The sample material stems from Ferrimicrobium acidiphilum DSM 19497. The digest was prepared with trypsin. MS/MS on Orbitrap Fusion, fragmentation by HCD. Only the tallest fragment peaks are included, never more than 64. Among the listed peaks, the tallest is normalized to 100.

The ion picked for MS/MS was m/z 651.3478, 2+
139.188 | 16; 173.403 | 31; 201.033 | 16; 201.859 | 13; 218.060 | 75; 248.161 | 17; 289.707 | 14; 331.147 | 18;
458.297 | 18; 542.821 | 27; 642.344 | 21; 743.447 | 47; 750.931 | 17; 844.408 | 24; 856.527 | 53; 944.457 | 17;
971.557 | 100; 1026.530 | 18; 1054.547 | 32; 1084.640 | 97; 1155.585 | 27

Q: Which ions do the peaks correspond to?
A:
248.161 y2
458.297 y4
743.447 y6
856.527 y7
971.557 y8
1084.640 y9
542.821 y9²⁺
218.060 b2
331.147 b3
844.408 b7
1054.547 b9
1155.585 b10
642.344 p-H2O²⁺

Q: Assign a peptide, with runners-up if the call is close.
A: {"GC(+57.02)LDIERPITK": "high, 99%"}